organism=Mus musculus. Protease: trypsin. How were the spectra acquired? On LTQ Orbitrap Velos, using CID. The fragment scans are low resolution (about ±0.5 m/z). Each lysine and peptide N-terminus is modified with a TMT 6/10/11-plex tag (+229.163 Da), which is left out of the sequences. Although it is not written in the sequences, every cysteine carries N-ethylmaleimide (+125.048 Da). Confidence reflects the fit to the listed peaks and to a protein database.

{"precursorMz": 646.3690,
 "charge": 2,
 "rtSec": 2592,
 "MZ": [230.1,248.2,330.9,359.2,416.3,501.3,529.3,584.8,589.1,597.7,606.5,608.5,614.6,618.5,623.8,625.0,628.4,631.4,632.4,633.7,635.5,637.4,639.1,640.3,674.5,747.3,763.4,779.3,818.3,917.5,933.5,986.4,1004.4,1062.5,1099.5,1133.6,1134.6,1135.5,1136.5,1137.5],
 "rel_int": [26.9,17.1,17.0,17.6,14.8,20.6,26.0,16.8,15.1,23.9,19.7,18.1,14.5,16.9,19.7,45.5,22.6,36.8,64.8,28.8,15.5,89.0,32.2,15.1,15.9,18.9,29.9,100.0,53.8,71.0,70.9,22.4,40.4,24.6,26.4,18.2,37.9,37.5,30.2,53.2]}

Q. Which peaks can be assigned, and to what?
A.
* 632.4 = y6
* 763.4 = y7 +M
* 933.5 = y9 +GI
* 359.2 = b1 +E
* 416.3 = b2 +G
* 529.3 = b3 +I
* 747.3 = b5 +MS
* 818.3 = b6 +A
* 917.5 = b7 +V
* 1004.4 = b8 +S
* 986.4 = b8-H2O
* 1099.5 = b9-H2O
* 501.3 = a3
* 637.4 = prec-H2O++

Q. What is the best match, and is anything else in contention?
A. EGIMSAVSLR
How sure: 0.99